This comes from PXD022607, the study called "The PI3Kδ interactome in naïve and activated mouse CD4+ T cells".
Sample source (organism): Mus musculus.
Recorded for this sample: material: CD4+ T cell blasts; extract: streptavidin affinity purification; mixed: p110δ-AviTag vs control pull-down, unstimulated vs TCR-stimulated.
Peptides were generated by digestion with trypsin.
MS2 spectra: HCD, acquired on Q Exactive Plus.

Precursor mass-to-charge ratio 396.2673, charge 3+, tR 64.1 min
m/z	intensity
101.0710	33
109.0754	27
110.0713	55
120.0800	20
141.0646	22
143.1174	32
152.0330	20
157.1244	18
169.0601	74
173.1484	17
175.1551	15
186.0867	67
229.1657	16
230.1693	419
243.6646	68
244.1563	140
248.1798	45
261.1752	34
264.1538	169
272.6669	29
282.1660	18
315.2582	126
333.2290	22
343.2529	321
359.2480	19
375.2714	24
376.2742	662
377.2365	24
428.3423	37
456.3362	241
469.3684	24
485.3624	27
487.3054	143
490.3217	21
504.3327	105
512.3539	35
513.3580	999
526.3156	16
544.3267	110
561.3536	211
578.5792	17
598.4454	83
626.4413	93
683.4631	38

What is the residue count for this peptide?
It has 7 residues.

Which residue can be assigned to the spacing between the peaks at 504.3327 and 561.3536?
The spacing of 57.0209 matches glycine (G), whose residue mass is 57.0215.

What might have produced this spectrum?
  (tmt)-LLGLGQK(tmt) [99%]

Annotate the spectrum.
Q immonium	101.07
internal GQ	186.09
tag ion	230.17
y2-NH3++	244.16
y3-NH3++	272.67
a1	315.26
b1	343.25
y1-NH3	359.25
y1	376.27
a2	428.34
b2	456.34
a3	485.36
y2-NH3	487.31
y2	504.33
b3	513.36
y3-NH3	544.33
y3	561.35
a4	598.45
b4	626.44
b5	683.46

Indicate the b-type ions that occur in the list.
b1, b2, b3, b4 and b5.

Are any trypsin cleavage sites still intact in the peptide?
Missed cleavages: none.

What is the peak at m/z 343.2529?
That's b1 at m/z 343.2529, in other words the first residue (L), charge 1+.

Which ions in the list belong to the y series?
y1, y2 and y3.